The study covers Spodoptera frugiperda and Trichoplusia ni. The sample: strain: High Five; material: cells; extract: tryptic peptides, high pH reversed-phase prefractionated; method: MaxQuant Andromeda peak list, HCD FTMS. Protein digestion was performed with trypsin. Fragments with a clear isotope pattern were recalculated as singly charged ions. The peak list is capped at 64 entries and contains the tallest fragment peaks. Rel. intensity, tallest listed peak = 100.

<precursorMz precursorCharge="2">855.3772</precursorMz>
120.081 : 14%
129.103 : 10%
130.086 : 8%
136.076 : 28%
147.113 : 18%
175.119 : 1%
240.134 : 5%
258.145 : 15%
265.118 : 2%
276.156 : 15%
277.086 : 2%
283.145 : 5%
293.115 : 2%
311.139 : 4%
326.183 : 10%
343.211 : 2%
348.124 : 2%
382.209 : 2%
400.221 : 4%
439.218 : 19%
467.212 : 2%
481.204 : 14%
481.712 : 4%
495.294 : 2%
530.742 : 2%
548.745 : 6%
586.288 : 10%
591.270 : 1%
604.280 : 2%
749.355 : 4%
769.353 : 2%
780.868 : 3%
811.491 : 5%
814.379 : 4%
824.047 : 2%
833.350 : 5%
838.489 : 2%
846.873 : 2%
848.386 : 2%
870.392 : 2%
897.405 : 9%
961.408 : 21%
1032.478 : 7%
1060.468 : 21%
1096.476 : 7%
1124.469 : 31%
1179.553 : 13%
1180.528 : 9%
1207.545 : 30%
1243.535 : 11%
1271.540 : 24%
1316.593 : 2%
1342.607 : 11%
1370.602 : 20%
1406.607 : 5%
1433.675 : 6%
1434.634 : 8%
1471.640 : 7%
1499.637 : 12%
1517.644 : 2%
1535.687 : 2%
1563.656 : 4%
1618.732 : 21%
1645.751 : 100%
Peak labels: 147.11 (y(1) +K) | 276.16 (y(2) +E) | 439.22 (y(3) +Y) | 586.29 (y(4) +F) | 749.36 (y(5) +Y) | 1433.68 (y(11)) | 277.09 (b(2) +M[Oxidation]E) | 348.12 (b(3) +A) | 833.35 (b(7)) | 961.41 (b(8) +Q) | 481.20 (b(8)++) | 1124.47 (b(9) +Y) | 1271.54 (b(10) +F) | 1563.66 (b(12) +YE) | 129.10 (y(1)-H2O) | 130.09 (y(1)-NH3) | 258.15 (y(2)-H2O) | 769.35 (b(7)-CH4SO) | 897.41 (b(8)-CH4SO) | 1060.47 (b(9)-CH4SO) | 1207.55 (b(10)-CH4SO) | 1370.60 (b(11)-CH4SO) | 1096.48 (a(9)) | 846.87 (p-NH3++) | 120.08 (immonium F) | 136.08 (immonium Y)
Suggested sequence: M[Oxidation]EAAREEQYFYEK (confident, 99%)
Chemical formula: C75H108N18O26S; Precursor error: -0.3 ppm; Explained intensity: 54%; Protein: Regulatory protein zeste (LOC113496584, A0A7E5VTL3); Taxon: Trichoplusia ni; Neutral mass: 1708.740 Da; Stretches of unproven order: M1-E2, A4-E7